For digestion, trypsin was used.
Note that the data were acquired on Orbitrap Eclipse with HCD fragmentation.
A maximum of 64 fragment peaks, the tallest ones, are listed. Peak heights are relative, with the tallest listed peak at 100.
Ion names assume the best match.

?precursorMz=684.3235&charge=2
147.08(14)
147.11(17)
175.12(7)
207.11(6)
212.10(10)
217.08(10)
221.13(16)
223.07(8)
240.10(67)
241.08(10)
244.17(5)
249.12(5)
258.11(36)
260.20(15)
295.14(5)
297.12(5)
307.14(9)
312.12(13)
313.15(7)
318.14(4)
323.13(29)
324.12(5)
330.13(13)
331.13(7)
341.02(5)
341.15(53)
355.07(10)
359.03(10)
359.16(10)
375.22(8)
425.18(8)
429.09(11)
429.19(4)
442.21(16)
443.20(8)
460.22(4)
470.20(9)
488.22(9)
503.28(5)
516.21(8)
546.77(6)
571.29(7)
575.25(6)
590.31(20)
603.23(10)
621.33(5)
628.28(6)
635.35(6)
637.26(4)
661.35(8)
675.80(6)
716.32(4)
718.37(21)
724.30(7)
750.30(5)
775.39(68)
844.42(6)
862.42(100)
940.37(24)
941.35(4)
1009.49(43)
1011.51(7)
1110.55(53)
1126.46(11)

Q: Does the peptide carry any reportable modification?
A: No.

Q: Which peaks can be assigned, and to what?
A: y1 = 147.11, y2 = 260.20, y3 = 375.22, y4 = 503.28, y5 = 590.31, y6 = 661.35, y7 = 718.37, y8 = 775.39, y9 = 862.42, y10 = 1009.49, y11 = 1110.55, b2 = 258.11, b3 = 359.16, y9-H2O = 844.42, y11-H2O^2 = 546.77, b2-H2O = 240.10, b2-NH3 = 241.08, b3-H2O = 341.15, b4-H2O = 488.22, b5-H2O = 575.25, precursor-NH3^2 = 675.80, internal-TF-CO = 221.13, internal-TF = 249.12, internal-SQD = 331.13

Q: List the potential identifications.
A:
* EQTFSGGASQDIK 99%

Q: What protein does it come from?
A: Thyroid hormone receptor-associated protein 3 (Thrap3, A0A8C2LF43), residues 203 to 215.

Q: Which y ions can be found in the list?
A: y1, y2, y3, y4, y5, y6, y7, y8, y9, y10 and y11.